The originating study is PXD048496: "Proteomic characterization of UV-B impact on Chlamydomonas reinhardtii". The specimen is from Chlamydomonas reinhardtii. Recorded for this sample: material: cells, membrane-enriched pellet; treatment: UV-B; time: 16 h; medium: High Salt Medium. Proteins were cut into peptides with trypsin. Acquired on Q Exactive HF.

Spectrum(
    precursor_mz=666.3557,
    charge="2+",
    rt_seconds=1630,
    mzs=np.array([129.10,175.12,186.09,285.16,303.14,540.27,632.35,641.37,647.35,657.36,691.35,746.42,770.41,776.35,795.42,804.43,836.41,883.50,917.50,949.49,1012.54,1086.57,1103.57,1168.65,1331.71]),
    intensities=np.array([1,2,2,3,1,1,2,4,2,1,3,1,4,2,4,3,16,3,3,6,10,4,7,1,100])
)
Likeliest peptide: VQLEGLDVSGWK via the M+1 peak
Confidence: more likely than not
Other possibilities: none
Observed mass: 1330.697 Da (M+1 peak)
Fragment annotation:
  129.10 y(1)-H2O+
  691.35 y(6)+
  804.43 y(7)+
  1086.57 y(10)-NH3+
  1103.57 y(10)+